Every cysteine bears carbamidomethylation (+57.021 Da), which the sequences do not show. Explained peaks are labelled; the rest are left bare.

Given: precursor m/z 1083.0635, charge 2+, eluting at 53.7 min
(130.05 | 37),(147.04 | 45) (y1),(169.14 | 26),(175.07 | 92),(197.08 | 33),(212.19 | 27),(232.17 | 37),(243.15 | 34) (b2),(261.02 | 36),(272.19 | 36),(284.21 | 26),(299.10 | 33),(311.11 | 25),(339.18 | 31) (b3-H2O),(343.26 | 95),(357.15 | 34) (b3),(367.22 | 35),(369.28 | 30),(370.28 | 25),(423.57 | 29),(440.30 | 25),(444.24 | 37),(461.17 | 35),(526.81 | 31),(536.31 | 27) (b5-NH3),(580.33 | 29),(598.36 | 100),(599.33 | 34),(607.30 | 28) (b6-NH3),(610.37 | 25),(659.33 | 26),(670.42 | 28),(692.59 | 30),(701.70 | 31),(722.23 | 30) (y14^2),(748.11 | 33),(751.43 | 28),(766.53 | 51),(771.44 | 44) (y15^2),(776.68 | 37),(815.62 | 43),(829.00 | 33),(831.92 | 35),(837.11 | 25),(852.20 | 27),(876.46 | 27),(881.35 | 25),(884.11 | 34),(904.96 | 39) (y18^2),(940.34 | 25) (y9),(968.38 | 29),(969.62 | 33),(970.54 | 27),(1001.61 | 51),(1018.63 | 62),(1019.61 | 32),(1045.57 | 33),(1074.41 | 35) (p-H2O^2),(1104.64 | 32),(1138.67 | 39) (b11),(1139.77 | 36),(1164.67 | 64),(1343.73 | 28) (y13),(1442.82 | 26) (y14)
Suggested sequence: IENPVAVVNTTSHSEAANALK (confidence 0.90)
Elemental formula: C92H153N27O33 | Calculated monoisotopic mass: 2164.1124 Da | Mass error: +0.0 ppm | Bonds covered: 8 of 20 | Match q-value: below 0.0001 | Source protein: Sulfate-binding protein (MSMEG_4533, A0R0W7) | Protein positions: 258-278 | Taxon: Mycolicibacterium smegmatis | Neutral mass: 2164.112 Da | Residues whose order the peaks leave open: I1-E2, P4-A6, N9-T11, H13-L20

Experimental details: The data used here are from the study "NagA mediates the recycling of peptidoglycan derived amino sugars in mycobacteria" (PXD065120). Taxon: Mycolicibacterium smegmatis. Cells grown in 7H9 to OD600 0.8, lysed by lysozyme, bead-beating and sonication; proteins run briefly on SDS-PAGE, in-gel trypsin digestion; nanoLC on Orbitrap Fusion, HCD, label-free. Experimental condition: material: whole cells; medium: Middlebrook 7H9; time: mid-exponential phase (OD600 0.8); genotype: wild type. Proteins were subjected to digestion with trypsin. Spectra were acquired on Orbitrap Fusion. MS2 resolution: low (0.5 m/z tolerance).